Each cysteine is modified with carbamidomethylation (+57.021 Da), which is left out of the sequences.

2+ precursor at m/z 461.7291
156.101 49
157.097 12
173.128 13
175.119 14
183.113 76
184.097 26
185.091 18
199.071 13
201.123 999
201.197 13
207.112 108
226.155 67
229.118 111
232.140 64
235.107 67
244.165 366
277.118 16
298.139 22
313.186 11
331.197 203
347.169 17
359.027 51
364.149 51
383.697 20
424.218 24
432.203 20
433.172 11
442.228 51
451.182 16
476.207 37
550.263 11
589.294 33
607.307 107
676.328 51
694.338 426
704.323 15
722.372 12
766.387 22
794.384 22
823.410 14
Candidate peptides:
  DLSFESPK [99%]
Formula: C41H63N9O15 | Theoretical neutral mass: 921.4444 Da | Mass error: -0.8 ppm | Bonds covered: 4 of 7 | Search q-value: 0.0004 | Protein match: Protein-export protein SecB (secB, Q9HU56) | Protein's organism: Pseudomonas aeruginosa | Observed mass: 921.444 Da | Stretches of unproven order: D1-L2, F4-E5, P7-K8
Explained peaks: internal SP-CO = 157.10; internal SP = 185.09; a2 = 201.12; internal SF-CO = 207.11; y2-H2O = 226.16; b2 = 229.12; internal SF = 235.11; y2 = 244.17; internal FE = 277.12; b3-H2O = 298.14; y3-H2O = 313.19; y3 = 331.20; internal SFE = 364.15; y4-H2O = 442.23; internal SFES = 451.18; y5-H2O = 589.29; y5 = 607.31; y6-H2O = 676.33; y6 = 694.34

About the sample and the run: Species of origin: Pseudomonas aeruginosa PAO1. Conditions of this sample: material: cells; medium: M9 minimal medium; time: 16 h (mid-log phase). Proteins were proteolysed with trypsin. Spectrometer: Q Exactive.